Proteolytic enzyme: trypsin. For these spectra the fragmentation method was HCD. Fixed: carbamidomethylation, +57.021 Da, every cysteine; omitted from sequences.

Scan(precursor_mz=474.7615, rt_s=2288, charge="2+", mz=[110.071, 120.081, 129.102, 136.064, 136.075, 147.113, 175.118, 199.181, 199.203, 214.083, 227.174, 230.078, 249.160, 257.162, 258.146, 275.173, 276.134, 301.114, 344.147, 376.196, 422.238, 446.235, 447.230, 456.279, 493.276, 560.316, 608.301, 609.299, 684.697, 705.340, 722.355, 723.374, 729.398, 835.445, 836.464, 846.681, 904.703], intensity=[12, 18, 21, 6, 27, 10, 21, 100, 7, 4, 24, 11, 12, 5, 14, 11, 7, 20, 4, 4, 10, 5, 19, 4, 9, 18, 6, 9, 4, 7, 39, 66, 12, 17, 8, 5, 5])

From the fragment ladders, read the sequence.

The precursor m/z of 474.7615 at charge 2+ translates to a neutral mass of 947.508 Da.

y fragments, read from the C-terminus, starting with one water and one proton (19.018):
y1 147.113: +128.095 = K
y2 275.173: +128.060 = Q
y3 422.238: +147.065 = F
y4 493.276: +71.038 = A
y5 608.301: +115.025 = D
y6 722.355: +114.054 = N
y7 835.445: +113.090 = L/I
From the last y ion up to MH+: 113.07 = L/I

The spectrum matches LLNDAFQK, whose calculated mass is 947.508 Da. The steps do not tell L from I, so the letters chosen there are not shown by the ladders.

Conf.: 99%
Assignments: [(120.081, "Imm-F"), (129.102, "y1-H2O"), (147.113, "y1"), (199.181, "a2"), (227.174, "b2"), (230.078, "internal-ND"), (257.162, "y2-H2O"), (258.146, "y2-NH3"), (275.173, "y2"), (276.134, "internal-FQ"), (301.114, "internal-NDA"), (422.238, "y3"), (493.276, "y4"), (608.301, "y5"), (722.355, "y6"), (835.445, "y7")]